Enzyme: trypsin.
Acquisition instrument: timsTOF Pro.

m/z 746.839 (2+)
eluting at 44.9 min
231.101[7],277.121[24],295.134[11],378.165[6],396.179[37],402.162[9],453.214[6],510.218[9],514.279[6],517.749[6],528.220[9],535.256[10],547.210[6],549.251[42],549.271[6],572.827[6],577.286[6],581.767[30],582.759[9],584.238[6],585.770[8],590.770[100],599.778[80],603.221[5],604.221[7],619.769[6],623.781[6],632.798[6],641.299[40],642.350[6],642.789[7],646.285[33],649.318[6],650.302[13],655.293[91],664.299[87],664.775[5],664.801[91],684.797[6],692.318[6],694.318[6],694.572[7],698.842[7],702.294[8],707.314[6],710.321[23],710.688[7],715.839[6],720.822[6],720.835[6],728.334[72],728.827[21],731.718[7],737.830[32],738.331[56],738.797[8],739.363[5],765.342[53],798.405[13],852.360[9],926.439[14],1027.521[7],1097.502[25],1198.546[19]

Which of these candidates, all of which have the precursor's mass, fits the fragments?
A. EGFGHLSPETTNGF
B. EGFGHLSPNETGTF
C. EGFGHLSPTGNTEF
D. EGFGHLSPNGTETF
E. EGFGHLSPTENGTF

(C)
Matching the b and y ions to the spectrum gives 6 for A, 6 for B, 14 for C, 9 for D and 7 for E.

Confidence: 99%
Explained peaks: y2 = 295.13, y3 = 396.18, y4 = 510.22, y7 = 765.34, y8 = 852.36, b5 = 528.22, b6 = 641.30, b7 = 728.33, b9 = 926.44, b11 = 1097.50, b11^2+ = 549.25, b12 = 1198.55, b12^2+ = 599.78, b13^2+ = 664.30, y2-H2O = 277.12, y3-H2O = 378.17, b7-H2O = 710.32, b12-H2O^2+ = 590.77, b13-H2O^2+ = 655.29, precursor-H2O^2+ = 737.83, precursor-NH3^2+ = 738.33, internal GNTE = 402.16, b13^2+ isotope = 664.80